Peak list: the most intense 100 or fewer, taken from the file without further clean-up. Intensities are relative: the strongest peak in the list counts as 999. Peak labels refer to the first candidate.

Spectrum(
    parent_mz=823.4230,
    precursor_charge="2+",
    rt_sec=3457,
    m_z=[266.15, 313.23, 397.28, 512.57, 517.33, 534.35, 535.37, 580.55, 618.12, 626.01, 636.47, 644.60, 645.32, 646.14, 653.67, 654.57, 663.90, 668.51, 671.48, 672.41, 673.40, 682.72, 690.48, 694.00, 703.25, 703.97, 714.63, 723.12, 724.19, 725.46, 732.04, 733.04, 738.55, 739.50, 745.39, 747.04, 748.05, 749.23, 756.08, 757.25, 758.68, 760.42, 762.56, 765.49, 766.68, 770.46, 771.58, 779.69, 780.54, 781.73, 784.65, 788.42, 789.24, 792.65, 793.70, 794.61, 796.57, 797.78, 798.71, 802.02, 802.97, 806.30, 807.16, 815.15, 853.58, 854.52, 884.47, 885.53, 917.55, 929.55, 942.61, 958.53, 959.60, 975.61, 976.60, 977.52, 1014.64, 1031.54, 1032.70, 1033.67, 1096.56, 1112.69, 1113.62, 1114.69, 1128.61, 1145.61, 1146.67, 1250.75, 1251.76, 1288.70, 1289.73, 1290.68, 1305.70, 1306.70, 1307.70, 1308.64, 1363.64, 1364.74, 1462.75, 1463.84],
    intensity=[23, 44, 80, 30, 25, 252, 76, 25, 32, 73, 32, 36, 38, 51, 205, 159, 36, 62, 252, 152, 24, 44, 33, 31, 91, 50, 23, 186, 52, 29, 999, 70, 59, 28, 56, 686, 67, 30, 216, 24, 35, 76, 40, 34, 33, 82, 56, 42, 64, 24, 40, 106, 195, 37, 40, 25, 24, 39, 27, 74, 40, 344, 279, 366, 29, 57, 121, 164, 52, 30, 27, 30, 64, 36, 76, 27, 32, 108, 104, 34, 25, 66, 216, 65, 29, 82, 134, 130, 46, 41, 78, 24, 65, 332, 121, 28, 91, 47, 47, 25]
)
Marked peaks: 397.28 [y3]; 534.35 [y4]; 671.48 [y5]; 770.46 [y6]; 884.47 [y7]; 1031.54 [y8]; 1145.61 [y9]; 1305.70 [y10]; 653.67 [y10++]; 703.25 [y11++]; 762.56 [b7]; 975.61 [b9]; 1112.69 [b10]; 266.15 [y2-H2O]; 517.33 [y4-NH3]; 1128.61 [y9-NH3]; 1288.70 [y10-NH3]; 745.39 [b7-NH3]; 958.53 [b9-NH3]; 313.23 [a4]; 535.37 [y4 isotope]
Best candidate: AIGVC(cam)NFNVHHLEK(+8)
Probability: 50%
Also possible: AIGVC(cam)NFNVHHIEK(+8) (prob. 50%)
The I/L forms fit the peaks equally well.

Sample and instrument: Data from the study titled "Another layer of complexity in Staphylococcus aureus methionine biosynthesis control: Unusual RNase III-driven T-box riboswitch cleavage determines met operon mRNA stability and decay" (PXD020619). organism=Staphylococcus aureus subsp. aureus str. Newman. Peptides were generated by digestion with trypsin. Fragmentation type: CID. Fragment tolerance: 0.5 m/z.